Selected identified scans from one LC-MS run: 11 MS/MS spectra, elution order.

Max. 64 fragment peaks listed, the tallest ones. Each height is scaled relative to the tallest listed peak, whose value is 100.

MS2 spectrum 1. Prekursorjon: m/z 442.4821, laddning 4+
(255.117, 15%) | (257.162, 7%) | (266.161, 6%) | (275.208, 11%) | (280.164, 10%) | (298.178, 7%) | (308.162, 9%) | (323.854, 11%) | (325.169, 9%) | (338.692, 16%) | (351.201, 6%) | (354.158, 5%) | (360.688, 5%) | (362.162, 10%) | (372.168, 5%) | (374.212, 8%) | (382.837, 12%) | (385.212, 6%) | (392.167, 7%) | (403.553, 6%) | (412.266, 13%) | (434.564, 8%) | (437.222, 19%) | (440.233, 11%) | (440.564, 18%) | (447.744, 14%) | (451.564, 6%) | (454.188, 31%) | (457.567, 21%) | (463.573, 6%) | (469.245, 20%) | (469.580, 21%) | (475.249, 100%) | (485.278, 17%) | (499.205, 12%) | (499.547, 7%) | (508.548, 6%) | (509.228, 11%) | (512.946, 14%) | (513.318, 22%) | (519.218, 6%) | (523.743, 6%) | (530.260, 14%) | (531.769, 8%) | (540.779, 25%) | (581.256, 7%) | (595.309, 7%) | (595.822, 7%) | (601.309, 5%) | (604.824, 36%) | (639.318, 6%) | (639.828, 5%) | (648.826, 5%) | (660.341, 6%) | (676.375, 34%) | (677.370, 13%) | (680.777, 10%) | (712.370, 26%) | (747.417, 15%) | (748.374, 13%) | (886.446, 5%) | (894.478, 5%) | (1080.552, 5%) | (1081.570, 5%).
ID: ETISQKGEFAYTHKK (confidence 99%)
Elemental formula: C79H123N21O25
Matched peaks:
- y2 +KK, 275.208
- y3 +H, 412.266
- y4 +T, 513.318
- y4^2, 257.162
- y5 +Y, 676.375
- y5^2, 338.692
- y6 +A, 747.417
- y6^2, 374.212
- y7 +F, 894.478
- y7^2, 447.744
- y9 +GE, 1080.552
- y9^2, 540.779
- y10^2 +K, 604.824
- y10^3, 403.553
- y12^2 +SQ, 712.370
- y12^3, 475.249
- y13^3 +I, 512.946
- b8^2, 437.222
- y9-H2O^2, 531.769
- y10-H2O^2, 595.822
- y11-NH3^2, 660.341
- int(HK), 266.161

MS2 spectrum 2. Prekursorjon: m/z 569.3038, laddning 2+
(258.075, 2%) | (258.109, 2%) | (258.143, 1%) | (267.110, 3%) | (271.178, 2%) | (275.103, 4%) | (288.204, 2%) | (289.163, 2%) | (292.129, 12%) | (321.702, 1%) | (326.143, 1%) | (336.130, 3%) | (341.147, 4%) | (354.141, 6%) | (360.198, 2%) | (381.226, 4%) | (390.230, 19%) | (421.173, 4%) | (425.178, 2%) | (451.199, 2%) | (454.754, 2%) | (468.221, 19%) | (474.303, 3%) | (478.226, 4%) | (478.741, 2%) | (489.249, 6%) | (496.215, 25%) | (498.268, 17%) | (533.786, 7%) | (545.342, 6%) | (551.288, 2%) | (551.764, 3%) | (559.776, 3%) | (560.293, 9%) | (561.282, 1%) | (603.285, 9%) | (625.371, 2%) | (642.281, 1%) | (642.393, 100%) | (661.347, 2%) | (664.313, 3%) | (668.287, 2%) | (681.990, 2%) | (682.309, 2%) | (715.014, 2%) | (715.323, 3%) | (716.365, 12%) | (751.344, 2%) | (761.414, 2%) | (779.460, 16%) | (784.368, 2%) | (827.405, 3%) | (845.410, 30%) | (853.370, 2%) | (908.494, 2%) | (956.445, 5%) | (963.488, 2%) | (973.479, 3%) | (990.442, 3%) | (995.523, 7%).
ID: AASEHPASVLR (confidence 99%)
Elemental formula: C48H80N16O16
Matched peaks:
- y2 +LR, 288.204
- y4 +SV, 474.303
- y5 +A, 545.342
- y6 +P, 642.393
- y6^2, 321.702
- y7 +H, 779.460
- y7^2, 390.230
- y8 +E, 908.494
- y8^2, 454.754
- y9 +S, 995.523
- y9^2, 498.268
- y10^2 +A, 533.786
- b5, 496.215
- b7 +PA, 664.313
- b8 +S, 751.344
- b10 +VL, 963.488
- y2-NH3, 271.178
- y6-NH3, 625.371
- y7-H2O^2, 381.226
- b4-H2O, 341.147
- a5, 468.221
- p-H2O^2, 560.293
- int(ASV), 258.143
- int(EH), 267.110
- int(SEH-H2O), 336.130
- int(SEH), 354.141
- int(ASEH), 425.178
Probably co-isolated: YQELNEANR, charge 2, m/z 568.77; its peaks: y2 289.163, b2 292.129, y3 360.198, b3 421.173, y5 603.285, y6 716.365, y7 845.410

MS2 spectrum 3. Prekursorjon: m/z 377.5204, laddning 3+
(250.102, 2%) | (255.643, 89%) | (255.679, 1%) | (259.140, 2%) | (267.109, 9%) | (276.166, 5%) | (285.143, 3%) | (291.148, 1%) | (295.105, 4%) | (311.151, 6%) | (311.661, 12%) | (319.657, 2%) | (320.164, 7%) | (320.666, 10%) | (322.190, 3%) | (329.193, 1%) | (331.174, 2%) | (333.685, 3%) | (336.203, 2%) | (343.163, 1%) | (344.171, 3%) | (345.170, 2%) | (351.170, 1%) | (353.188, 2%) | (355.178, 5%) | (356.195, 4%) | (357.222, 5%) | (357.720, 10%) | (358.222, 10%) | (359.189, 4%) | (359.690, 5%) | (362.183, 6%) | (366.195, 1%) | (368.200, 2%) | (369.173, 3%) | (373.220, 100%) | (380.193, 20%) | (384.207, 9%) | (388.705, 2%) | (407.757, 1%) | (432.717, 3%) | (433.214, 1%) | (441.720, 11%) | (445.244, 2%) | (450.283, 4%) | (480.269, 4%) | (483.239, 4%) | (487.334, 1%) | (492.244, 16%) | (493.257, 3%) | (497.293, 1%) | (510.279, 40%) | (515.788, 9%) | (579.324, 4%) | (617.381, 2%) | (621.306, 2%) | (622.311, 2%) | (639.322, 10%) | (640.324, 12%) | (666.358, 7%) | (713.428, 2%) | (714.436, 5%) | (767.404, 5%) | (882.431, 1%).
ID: FTDTSEKFR (confidence 90%)
Elemental formula: C50H75N13O17
Matched peaks:
- y2 +FR, 322.190
- y3 +K, 450.283
- y4 +E, 579.324
- y5 +S, 666.358
- y5^2, 333.685
- y6 +T, 767.404
- y6^2, 384.207
- y7 +D, 882.431
- y7^2, 441.720
- y8^2 +T, 492.244
- y7-H2O^2, 432.717
- y8-H2O^2, 483.239

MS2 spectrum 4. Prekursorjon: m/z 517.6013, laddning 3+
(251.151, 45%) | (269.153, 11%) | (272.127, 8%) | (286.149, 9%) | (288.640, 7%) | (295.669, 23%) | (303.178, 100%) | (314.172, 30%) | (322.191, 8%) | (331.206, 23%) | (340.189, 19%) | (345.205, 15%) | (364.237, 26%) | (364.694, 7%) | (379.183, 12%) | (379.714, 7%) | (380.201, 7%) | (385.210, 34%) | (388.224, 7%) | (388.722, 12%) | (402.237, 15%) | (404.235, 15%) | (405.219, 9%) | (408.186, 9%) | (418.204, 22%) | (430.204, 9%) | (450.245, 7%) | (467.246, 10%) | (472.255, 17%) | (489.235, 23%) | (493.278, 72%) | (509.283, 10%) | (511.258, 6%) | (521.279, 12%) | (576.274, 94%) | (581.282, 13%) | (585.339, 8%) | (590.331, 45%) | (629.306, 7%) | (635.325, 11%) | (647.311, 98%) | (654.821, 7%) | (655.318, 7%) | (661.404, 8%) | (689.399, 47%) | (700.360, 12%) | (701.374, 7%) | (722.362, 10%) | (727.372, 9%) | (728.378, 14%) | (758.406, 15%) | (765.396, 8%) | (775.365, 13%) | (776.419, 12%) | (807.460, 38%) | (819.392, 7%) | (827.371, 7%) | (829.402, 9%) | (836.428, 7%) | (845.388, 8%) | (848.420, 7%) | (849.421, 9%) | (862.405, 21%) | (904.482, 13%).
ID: LHIEPVSQASADQR (confidence 99%)
Elemental formula: C65H107N21O23
Matched peaks:
- y2 +QR, 303.178
- y3 +D, 418.204
- y5 +SA, 576.274
- y5^2, 288.640
- y6 +A, 647.311
- y7 +Q, 775.365
- y8 +S, 862.405
- b2 +LH, 251.151
- b3 +I, 364.237
- b4 +E, 493.278
- b5 +P, 590.331
- b5^2, 295.669
- b6 +V, 689.399
- b6^2, 345.205
- b7^2 +S, 388.722
- b8 +Q, 904.482
- y2-NH3, 286.149
- y6-H2O, 629.306
- y7-H2O^2, 379.183
- b7-H2O^2, 379.714
- a6, 661.404
- int(IEP), 340.189

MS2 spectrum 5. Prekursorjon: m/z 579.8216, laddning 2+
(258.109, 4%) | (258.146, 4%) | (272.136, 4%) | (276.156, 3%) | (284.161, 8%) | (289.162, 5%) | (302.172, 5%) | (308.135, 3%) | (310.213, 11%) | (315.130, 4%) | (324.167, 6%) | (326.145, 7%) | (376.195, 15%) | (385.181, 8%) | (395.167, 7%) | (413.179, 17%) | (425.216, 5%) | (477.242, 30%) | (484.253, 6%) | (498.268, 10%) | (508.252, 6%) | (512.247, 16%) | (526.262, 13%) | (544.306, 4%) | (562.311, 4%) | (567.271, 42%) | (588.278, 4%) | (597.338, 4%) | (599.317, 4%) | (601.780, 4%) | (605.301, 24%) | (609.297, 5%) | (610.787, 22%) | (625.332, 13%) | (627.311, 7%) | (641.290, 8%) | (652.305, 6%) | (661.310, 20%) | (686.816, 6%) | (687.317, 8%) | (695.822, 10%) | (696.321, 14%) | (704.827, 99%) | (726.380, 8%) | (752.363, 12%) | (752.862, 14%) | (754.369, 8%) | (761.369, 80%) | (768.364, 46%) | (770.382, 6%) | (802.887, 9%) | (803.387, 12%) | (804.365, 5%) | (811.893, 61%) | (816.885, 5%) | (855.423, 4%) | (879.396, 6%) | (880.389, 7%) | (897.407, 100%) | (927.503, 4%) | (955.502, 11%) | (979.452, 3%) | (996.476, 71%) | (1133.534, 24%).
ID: ANELKDVIEK (confidence 90%)
Elemental formula: C50H87N13O18
Matched peaks:
- y2 +EK, 276.156
- y5^2 +DVI, 302.172
- y9^2, 544.306
- b3 +ANE, 315.130
- y2-H2O, 258.146

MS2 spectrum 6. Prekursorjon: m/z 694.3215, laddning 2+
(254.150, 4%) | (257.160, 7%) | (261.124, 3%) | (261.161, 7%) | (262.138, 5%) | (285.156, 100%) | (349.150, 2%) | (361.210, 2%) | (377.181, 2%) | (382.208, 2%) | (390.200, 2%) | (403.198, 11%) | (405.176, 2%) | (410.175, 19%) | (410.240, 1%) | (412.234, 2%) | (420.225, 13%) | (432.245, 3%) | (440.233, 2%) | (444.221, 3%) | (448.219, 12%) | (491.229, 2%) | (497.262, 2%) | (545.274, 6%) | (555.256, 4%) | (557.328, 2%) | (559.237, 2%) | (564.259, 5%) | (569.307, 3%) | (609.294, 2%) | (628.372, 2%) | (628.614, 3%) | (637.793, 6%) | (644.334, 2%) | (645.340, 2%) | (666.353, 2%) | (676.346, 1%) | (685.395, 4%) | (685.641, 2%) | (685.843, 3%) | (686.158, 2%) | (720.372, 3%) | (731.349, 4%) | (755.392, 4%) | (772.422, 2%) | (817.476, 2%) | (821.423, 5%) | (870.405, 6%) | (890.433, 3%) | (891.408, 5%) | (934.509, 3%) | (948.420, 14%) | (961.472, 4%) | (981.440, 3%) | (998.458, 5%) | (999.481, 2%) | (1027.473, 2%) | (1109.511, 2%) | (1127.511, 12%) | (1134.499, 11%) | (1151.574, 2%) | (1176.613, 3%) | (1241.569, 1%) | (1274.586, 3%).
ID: GPVWGC[Carbamidomethyl]SVTPDGR (confidence 90%)
Elemental formula: C59H90N18O19S
Matched peaks:
- y4, 444.221
- y5 +T, 545.274
- y6 +V, 644.334
- y8 +C[Carbamidomethyl]S, 891.408
- y9 +G, 948.420
- y10 +W, 1134.499
- b3 +GPV, 254.150
- b4 +W, 440.233
- y10-NH3^2, 559.237
- a4, 412.234

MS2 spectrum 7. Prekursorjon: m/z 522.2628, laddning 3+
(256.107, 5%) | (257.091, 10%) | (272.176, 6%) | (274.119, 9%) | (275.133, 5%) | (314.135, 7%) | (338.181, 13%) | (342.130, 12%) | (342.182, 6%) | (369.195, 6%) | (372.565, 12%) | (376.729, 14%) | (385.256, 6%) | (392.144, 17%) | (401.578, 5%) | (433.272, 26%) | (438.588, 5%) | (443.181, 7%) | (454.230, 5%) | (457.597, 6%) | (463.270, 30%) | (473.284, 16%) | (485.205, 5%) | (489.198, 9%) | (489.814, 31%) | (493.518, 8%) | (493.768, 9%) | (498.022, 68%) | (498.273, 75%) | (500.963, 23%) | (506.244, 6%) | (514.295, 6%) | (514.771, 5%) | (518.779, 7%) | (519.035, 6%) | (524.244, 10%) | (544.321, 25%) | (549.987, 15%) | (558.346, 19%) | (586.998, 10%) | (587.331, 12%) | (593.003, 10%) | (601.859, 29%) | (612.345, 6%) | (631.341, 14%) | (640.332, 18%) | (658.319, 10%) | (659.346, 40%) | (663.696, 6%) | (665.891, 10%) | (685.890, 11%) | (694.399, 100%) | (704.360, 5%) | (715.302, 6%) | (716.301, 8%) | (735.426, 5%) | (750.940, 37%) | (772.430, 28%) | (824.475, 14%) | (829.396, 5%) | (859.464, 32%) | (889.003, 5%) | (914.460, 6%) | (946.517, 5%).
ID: SAERPVPLDFDYR (confidence 90%)
Elemental formula: C70H105N19O22
Matched peaks:
- y2 +YR, 338.181
- y5 +DFD, 715.302
- b6, 640.332
- b7^2 +P, 369.195
- b5-NH3, 524.244
- a6, 612.345

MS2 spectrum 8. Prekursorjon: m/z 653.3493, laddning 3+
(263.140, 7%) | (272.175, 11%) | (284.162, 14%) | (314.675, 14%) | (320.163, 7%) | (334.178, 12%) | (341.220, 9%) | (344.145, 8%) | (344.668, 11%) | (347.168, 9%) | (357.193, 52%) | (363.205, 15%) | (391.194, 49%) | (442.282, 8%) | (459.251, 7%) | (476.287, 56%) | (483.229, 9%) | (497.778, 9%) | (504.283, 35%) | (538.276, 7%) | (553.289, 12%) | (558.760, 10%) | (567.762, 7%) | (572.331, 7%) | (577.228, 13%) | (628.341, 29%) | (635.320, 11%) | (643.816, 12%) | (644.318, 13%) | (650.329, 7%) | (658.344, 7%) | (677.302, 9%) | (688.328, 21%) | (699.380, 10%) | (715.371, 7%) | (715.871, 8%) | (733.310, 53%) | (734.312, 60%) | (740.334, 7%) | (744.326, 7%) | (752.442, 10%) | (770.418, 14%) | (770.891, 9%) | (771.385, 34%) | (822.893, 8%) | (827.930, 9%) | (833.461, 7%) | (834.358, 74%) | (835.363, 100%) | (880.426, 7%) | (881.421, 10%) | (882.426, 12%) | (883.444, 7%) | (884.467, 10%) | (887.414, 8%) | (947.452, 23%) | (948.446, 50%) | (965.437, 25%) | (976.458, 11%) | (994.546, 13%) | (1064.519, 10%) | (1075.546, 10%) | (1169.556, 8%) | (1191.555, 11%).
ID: YEVGRLEEVLAAPEVQR (confidence 90%)
Elemental formula: C86H140N24O28
Matched peaks:
- y5, 628.341
- y5^2, 314.675
- y6 +A, 699.380
- y7 +A, 770.418
- y15^2, 833.461
- b9, 1075.546
- b9^2, 538.276

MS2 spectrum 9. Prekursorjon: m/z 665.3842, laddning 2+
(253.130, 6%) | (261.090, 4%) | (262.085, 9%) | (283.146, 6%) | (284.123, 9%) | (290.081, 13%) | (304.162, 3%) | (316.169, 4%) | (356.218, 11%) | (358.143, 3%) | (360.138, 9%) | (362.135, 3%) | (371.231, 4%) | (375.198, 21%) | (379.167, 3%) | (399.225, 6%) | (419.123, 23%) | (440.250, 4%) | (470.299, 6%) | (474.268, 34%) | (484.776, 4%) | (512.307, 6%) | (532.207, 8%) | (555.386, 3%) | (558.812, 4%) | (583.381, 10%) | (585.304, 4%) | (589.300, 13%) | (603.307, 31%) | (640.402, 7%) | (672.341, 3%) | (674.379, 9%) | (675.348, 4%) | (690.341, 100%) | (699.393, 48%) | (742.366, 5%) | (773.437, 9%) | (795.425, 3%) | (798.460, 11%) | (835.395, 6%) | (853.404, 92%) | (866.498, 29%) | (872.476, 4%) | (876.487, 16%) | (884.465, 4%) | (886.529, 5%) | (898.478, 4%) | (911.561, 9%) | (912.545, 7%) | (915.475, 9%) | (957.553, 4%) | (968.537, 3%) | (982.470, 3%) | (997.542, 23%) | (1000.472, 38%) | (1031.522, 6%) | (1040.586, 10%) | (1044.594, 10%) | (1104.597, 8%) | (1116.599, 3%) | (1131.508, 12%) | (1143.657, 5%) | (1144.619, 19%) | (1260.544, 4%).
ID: SVVSALVETSLPK (confidence 90%)
Elemental formula: C59H104N14O20
Matched peaks:
- y6, 674.379
- y7 +V, 773.437
- y8 +L, 886.529
- y9 +A, 957.553
- y10 +S, 1044.594
- y11 +V, 1143.657
Probably co-isolated: VKEILGPEMFYSEVAER, charge 3, m/z 666.34; its peaks: y2 304.162, y3 375.198, b4 470.299, y4 474.268, b5 583.381, y5 603.307, b6 640.402, y6 690.341, y7 853.404, b8 866.498, b9 997.542, y8 1000.472, y9 1131.508

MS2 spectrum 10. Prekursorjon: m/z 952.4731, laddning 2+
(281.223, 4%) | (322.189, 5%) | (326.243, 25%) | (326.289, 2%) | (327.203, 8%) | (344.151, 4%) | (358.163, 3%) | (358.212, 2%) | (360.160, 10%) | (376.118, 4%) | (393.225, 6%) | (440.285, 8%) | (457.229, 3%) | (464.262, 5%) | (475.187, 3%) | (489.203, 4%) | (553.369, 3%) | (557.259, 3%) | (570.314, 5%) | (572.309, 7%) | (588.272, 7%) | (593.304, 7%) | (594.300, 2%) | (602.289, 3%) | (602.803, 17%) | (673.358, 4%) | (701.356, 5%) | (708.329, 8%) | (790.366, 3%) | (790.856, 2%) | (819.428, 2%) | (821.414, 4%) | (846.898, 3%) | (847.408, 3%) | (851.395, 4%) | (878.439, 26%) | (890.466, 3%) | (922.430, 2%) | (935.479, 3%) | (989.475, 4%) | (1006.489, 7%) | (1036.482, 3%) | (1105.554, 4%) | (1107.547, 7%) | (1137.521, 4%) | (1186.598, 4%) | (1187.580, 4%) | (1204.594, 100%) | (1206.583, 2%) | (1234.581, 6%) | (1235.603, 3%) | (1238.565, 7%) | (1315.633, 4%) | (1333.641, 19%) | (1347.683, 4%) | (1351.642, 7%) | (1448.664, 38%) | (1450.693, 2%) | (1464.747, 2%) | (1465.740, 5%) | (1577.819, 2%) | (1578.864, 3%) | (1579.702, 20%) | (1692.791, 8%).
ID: DLEAQLESQATELETAR (confidence 90%)
Elemental formula: C78H130N22O33
Matched peaks:
- y7, 819.428
- y8 +A, 890.466
- y10 +SQ, 1105.554
- y12 +LE, 1347.683
- b3 +DLE, 358.163
- b5 +AQ, 557.259
- y5-NH3, 572.309
- y6-NH3, 701.356

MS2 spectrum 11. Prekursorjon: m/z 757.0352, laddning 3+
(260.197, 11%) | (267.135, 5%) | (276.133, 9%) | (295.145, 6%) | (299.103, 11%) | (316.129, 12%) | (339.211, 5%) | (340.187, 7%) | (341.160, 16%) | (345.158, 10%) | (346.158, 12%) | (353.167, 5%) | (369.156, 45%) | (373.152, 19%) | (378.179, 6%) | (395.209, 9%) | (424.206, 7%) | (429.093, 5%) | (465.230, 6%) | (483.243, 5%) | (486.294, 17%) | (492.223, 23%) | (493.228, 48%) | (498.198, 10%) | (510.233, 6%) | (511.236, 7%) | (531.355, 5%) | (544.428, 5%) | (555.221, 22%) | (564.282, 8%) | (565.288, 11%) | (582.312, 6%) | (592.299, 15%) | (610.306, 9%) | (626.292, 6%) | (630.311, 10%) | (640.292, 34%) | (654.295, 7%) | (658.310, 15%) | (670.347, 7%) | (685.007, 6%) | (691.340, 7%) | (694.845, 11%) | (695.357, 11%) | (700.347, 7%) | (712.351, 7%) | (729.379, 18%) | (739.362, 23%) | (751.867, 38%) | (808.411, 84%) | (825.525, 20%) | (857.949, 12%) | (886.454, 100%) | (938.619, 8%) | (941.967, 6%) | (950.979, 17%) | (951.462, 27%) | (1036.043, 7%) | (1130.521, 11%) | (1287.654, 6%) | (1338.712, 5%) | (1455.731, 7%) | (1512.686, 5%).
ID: [Gln->pyro-Glu]-QAWEGVLNSAVDRMNEPEIK (confidence 90%)
Elemental formula: C98H153N27O33S
Matched peaks:
- y2 +IK, 260.197
- y4 +PE, 486.294
- y6 +NE, 729.379
- y12^2, 694.845
- y13^2 +N, 751.867
- y14^2 +L, 808.411
- y15^2 +V, 857.949
- y16^2 +G, 886.454
- y17^2 +E, 950.979
- b3 +[Gln->pyro-Glu]-QAW, 369.156
- b4 +E, 498.198
- b5 +G, 555.221
- b6 +V, 654.295
- y6-NH3, 712.351
- y17-H2O^2, 941.967
- a3, 341.160
- a6, 626.292
- int(WE), 316.129
- int(PEI), 340.187
- int(WEG), 373.152

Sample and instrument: The analysed material came from Myxococcus xanthus DK 1622. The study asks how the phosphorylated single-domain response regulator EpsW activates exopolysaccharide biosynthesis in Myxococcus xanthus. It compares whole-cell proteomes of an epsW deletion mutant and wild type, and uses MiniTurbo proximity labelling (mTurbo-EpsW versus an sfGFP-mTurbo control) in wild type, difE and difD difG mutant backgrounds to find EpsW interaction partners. Cells grown exponentially in 1% CTT broth; whole-cell SLS lysis, trypsin digest and DIA, or biotin labelling, streptavidin pull-down and on-bead digest with DDA; nanoLC C18, Orbitrap Exploris 480, HCD. Conditions of this sample: strain: DK1622 background; material: cells. Enzyme used for proteolysis: trypsin. Acquisition details: instrument Orbitrap Exploris 480, fragmentation HCD.